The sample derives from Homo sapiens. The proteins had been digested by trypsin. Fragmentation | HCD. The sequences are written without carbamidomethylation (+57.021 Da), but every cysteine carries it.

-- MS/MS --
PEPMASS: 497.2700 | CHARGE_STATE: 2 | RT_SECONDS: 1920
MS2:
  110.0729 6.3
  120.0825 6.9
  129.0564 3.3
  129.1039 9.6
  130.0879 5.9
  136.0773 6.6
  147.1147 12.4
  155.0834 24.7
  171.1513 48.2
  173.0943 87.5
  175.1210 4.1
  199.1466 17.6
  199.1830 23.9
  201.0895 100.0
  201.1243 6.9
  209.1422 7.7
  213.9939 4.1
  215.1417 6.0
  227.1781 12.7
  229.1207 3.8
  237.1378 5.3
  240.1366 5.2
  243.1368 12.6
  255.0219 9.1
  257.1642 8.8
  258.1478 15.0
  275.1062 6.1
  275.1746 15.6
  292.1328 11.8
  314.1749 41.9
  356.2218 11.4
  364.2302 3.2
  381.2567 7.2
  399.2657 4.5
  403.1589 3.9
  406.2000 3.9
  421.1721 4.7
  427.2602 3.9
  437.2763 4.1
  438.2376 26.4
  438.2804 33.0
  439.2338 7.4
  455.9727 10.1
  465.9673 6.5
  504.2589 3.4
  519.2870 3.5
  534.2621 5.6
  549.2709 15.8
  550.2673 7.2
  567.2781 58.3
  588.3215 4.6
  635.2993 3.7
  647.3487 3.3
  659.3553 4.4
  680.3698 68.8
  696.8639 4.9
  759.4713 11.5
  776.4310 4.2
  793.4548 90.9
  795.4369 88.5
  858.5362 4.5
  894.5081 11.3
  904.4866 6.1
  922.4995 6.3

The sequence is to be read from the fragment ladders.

From precursor m/z 497.2700 and charge 2+, the neutral mass comes to 992.525 Da.

y series, C-terminal residue first, counted from water plus a proton (19.018):
y1 147.1147: +128.0969 = K
y2 275.1746: +128.0599 = Q
y3 438.2376: +163.0630 = Y
y5 680.3698: +242.1322 = maybe E + L/I, or K + N; order not shown
y6 793.4548: +113.0850 = L/I
y7 922.4995: +129.0447 = E
Step from the final y ion to the whole peptide (MH+): 71.03 = A

b ladder from the N-terminus, baseline proton = 1.007:
b2 201.0895: +200.0822 = maybe A + E; order not shown
b3 314.1749: +113.0854 = L/I
b4 427.2602: +113.0853 = L/I

Joining the ladders at b 427.2602 and y 438.2376: 129.04 = maybe E

So far the sequence reads AELL{129.04}YQK, with masses in place of the unread parts. I and L are not distinguished.

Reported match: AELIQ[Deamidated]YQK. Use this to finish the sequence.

129.04: Q[Deamidated], 129.043 by calculation
Peptide mass: 992.518 Da (calculated).

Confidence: confident
Ions assigned: y1+ (147.1147) | y2+ (275.1746) | y3+ (438.2376) | y5+ (680.3698) | y6+ (793.4548) | y7+ (922.4995) | b2+ (201.0895) | b3+ (314.1749) | b4+ (427.2602) | y1-H2O+ (129.1039) | y1-NH3+ (130.0879) | y2-H2O+ (257.1642) | y2-NH3+ (258.1478) | y4-H2O+ (549.2709) | y6-NH3+ (776.4310) | y7-H2O+ (904.4866) | a2+ (173.0943) | a4+ (399.2657) | LI-CO internal (199.1830) | EL-CO internal (215.1417) | LI internal (227.1781) | EL internal (243.1368) | YQ internal (292.1328) | ELI internal (356.2218) | IQ[Deamidated]Y internal (406.2000) | LIQ[Deamidated]Y internal (519.2870) | IQ[Deamidated]YQ internal (534.2621) | immonium Y (136.0773)